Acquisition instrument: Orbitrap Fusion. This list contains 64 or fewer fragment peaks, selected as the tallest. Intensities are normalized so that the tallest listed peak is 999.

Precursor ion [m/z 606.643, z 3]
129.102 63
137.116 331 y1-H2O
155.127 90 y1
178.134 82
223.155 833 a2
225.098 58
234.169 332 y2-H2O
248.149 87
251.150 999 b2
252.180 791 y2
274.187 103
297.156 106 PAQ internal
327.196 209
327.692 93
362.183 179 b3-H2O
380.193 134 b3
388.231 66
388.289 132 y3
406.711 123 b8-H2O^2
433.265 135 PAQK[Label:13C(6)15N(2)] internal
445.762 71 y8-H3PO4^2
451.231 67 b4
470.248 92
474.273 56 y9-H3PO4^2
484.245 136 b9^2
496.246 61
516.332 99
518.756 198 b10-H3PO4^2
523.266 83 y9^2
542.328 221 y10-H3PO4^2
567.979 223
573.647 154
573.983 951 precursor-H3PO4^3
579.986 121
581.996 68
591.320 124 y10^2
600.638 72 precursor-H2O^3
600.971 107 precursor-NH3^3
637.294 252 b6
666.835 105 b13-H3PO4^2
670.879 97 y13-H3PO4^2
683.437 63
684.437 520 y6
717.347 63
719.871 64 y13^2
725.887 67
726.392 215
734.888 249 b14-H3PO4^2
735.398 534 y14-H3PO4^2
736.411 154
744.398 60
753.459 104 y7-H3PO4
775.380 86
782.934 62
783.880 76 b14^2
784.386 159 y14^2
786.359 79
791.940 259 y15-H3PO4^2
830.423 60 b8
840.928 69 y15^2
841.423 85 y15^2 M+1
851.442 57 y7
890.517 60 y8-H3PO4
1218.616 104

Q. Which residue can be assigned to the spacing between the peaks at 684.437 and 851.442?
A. Between the peaks lies a gap of 167.005, matching serine (S) with phosphorylation, for which the residue mass is 166.998.

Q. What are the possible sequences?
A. HLEAADK[Label:13C(6)15N(2)]GHS[Phospho]PAQK[Label:13C(6)15N(2)]PK[Label:13C(6)15N(2)] (0.99)

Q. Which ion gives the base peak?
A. m/z 251.150 corresponds to b2, i.e. the first 2 residues (HL), charge 1+.

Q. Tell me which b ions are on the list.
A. b2, b3, b4, b6, b8, b9 and b14.

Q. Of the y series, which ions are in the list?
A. y1, y2, y3, y6, y7, y9, y10, y13, y14 and y15.